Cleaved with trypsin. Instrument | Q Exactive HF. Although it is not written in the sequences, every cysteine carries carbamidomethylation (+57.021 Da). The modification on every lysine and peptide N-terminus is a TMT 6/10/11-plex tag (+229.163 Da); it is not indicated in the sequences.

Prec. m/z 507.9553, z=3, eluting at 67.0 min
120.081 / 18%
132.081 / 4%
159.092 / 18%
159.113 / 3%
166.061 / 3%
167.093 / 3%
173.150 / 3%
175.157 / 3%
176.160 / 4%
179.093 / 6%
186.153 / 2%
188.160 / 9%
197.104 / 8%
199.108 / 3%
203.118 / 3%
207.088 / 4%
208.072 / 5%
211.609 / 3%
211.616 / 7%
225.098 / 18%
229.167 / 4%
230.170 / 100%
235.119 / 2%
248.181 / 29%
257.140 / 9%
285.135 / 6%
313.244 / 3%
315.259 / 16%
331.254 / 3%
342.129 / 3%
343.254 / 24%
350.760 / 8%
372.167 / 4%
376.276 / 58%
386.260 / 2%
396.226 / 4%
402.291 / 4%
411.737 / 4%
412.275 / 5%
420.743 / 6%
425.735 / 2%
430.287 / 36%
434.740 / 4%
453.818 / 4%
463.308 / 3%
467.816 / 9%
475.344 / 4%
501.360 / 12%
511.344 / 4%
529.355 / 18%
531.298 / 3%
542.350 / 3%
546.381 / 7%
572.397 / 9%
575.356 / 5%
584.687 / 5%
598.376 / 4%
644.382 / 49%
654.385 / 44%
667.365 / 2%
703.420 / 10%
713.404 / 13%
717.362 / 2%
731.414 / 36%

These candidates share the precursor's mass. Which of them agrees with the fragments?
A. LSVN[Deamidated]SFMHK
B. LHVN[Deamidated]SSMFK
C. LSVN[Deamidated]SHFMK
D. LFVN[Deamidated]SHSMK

C, which is LSVN[Deamidated]SHFMK. b and y ions matched in the spectrum: 7 for A, 4 for B, 9 for C and 3 for D.

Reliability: 0.99
What each peak is: 120.081 (imm. F), 197.104 (internal-SH-CO), 207.088 (internal-SH-H2O), 225.098 (internal-SH), 230.170 (whole tag), 257.140 (internal-HF-CO), 285.135 (internal-HF), 315.259 (a1), 343.254 (b1), 372.167 (internal-SHF), 376.276 (y1), 396.226 (y4++), 402.291 (a2), 412.275 (b2-H2O), 425.735 (b6-H2O++), 430.287 (b2), 434.740 (b6++), 501.360 (a3), 511.344 (b3-H2O), 529.355 (b3), 644.382 (b4), 654.385 (y3), 703.420 (a5), 713.404 (b5-H2O), 731.414 (b5)